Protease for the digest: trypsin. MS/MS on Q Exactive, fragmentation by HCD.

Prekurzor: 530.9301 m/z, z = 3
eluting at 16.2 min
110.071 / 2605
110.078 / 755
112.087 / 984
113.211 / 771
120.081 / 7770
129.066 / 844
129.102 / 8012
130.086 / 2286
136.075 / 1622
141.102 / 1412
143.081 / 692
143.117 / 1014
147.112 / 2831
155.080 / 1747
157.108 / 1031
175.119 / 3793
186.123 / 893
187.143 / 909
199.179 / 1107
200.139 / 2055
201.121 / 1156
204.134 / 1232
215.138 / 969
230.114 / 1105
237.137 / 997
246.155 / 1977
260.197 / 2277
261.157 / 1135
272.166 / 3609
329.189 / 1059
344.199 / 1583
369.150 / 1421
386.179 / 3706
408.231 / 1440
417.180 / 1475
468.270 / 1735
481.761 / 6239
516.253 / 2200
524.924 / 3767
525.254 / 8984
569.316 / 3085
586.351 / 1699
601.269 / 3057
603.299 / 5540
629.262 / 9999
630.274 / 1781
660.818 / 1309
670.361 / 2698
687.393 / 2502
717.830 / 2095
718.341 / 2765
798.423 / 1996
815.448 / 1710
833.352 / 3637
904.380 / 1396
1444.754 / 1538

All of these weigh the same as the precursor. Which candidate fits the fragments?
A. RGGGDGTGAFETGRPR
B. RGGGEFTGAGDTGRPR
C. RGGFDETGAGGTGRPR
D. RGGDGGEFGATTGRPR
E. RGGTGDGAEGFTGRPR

RGGDGGEFGATTGRPR, choice D.

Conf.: firm
What each peak is:
  175.119 y(1) +R
  687.393 y(6)
  344.199 y(6)^2
  815.448 y(8) +GA
  408.231 y(8)^2
  481.761 y(9)^2 +F
  603.299 y(12)^2 +GGE
  660.818 y(13)^2 +D
  717.830 y(15)^2 +GG
  386.179 b(4)
  629.262 b(7) +GGE
  833.352 b(9) +FG
  417.180 b(9)^2
  904.380 b(10) +A
  157.108 y(1)-H2O
  468.270 y(4)-NH3
  569.316 y(5)-NH3
  670.361 y(6)-NH3
  798.423 y(8)-NH3
  369.150 b(4)-NH3
  601.269 a(7)
  524.924 prec-H2O^3
  525.254 prec-NH3^3
  129.066 internal GA
  230.114 internal GAT
  112.087 imm R-NH3
  120.081 imm F